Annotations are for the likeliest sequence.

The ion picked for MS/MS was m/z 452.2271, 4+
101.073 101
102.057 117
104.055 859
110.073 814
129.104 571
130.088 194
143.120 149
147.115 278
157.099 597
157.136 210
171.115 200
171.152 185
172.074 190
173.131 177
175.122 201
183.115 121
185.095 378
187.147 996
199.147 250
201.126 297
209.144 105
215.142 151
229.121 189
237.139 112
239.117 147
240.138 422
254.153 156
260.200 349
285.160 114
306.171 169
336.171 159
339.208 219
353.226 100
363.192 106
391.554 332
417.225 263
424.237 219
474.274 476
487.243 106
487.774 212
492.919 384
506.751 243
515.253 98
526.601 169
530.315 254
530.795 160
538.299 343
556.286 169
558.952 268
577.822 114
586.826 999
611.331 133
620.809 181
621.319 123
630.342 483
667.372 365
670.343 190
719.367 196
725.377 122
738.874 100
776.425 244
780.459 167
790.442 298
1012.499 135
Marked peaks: {"y1": 175.122, "y4": 474.274, "y5": 611.331, "y5++": 306.171, "y6": 725.377, "y6++": 363.192, "y9": 1012.499, "y9++": 506.751, "y10++": 556.286, "y11++": 620.809, "y12++": 670.343, "y13++": 738.874, "y13+++": 492.919, "y14+++": 526.601, "y15+++": 558.952, "PTH internal": 336.171, "E immonium": 102.057, "M immonium": 104.055, "H immonium": 110.073}
Top candidate: MPTHVEVSAENHGLER [very high]
Mods: none
Elemental formula: C75H120N24O26S
Mass error: +14.7 ppm
Backbone bonds with an ion: 11 of 15
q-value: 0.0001
Protein's organism: Carnobacterium divergens

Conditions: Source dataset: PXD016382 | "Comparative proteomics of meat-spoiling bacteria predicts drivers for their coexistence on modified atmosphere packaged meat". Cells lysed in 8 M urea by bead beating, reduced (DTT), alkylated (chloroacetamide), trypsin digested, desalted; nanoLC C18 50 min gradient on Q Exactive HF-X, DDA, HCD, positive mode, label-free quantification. Digestion: trypsin. Instrument: Q Exactive HF-X (fragmentation by HCD).